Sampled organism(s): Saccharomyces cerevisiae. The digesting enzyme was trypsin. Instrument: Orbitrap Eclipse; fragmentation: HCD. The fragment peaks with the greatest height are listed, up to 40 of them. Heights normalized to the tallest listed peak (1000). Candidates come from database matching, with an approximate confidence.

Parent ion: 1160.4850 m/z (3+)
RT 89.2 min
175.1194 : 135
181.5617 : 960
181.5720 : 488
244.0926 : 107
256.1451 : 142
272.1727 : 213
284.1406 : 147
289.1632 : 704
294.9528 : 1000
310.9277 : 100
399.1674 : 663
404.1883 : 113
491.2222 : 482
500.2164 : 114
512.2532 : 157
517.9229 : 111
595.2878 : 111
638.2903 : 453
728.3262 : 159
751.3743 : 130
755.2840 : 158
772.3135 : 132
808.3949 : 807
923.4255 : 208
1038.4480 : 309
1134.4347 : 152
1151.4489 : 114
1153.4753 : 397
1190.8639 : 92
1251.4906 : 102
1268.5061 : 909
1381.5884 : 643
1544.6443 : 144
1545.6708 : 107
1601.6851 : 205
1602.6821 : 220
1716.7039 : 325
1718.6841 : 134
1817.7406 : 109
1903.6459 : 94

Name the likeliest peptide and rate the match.
LNDDANEYDTPWDLTDGYLDDDDGLFSDNR, 0.99

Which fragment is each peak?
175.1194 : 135 y1
181.5617 : 960 unassigned
181.5720 : 488 unassigned
244.0926 : 107 internal-NE
256.1451 : 142 internal-PW-CO
272.1727 : 213 unassigned
284.1406 : 147 internal-PW
289.1632 : 704 y2
294.9528 : 1000 unassigned
310.9277 : 100 unassigned
399.1674 : 663 internal-PWD
404.1883 : 113 y3
491.2222 : 482 y4
500.2164 : 114 internal-DTPW
512.2532 : 157 internal-PWDL
517.9229 : 111 unassigned
595.2878 : 111 unassigned
638.2903 : 453 y5
728.3262 : 159 internal-PWDLTD
751.3743 : 130 y6
755.2840 : 158 b7-NH3
772.3135 : 132 b7
808.3949 : 807 y7
923.4255 : 208 y8
1038.4480 : 309 y9
1134.4347 : 152 b10-NH3
1151.4489 : 114 b10
1153.4753 : 397 y10
1190.8639 : 92 unassigned
1251.4906 : 102 y11-NH3
1268.5061 : 909 y11
1381.5884 : 643 y12
1544.6443 : 144 y13
1545.6708 : 107 unassigned
1601.6851 : 205 y14
1602.6821 : 220 y14+i
1716.7039 : 325 y15
1718.6841 : 134 unassigned
1817.7406 : 109 y16
1903.6459 : 94 unassigned

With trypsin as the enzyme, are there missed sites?
No, none.

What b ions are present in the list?
b7 and b10.

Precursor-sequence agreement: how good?
m/z (calc) = 1160.4817; error = +2.8 ppm.